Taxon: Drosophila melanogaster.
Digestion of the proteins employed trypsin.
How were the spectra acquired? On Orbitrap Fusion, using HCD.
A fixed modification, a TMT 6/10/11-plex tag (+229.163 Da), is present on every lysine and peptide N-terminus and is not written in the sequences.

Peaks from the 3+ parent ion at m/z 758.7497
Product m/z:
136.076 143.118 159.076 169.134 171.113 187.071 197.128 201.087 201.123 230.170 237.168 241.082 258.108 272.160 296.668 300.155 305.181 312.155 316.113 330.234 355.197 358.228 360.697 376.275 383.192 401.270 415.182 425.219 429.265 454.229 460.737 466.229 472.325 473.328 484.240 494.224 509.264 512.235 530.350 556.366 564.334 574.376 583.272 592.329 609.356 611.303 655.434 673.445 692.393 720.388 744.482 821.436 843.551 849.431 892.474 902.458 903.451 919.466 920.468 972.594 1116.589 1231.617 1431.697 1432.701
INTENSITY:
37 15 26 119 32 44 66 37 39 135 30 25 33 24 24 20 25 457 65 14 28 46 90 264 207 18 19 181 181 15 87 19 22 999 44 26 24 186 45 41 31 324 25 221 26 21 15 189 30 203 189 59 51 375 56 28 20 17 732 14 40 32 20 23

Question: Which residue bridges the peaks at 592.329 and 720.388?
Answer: The separation is 128.059, consistent with glutamine (Q) at residue mass 128.059.

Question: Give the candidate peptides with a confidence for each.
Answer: GAAYQEAPVDAEVAVTPK
How sure: 99%
Other contenders: none

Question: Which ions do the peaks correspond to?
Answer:
imm Y 136.08
internal VA-CO 143.12
internal DA-CO 159.08
internal PV-CO 169.13
internal VA 171.11
internal DA 187.07
internal PV 197.13
internal EA 201.09
internal VT 201.12
tag ion 230.17
y2++ 237.17
internal QE 258.11
internal AVT 272.16
internal AEV 300.16
internal PVD 312.16
internal DAE 316.11
a2 330.23
b2 358.23
y1 376.28
internal APVD 383.19
a3 401.27
internal VDAE 415.18
b3 429.27
y2 473.33
internal PVDAE 512.24
y3-H2O 556.37
a4 564.33
y3 574.38
b4 592.33
internal PVDAEV 611.30
y4-H2O 655.43
y4 673.45
a5 692.39
b5 720.39
y5 744.48
a6 821.44
y6 843.55
b6 849.43
a7 892.47
b7-H2O 902.46
b7 920.47
y7 972.59
b9 1116.59
b10 1231.62
b12 1431.70
b12 isotope 1432.70

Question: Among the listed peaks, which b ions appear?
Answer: b2, b3, b4, b5, b6, b7, b9, b10 and b12.

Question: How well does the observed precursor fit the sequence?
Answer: Calculated m/z 758.7509 implies an error of -1.6 ppm.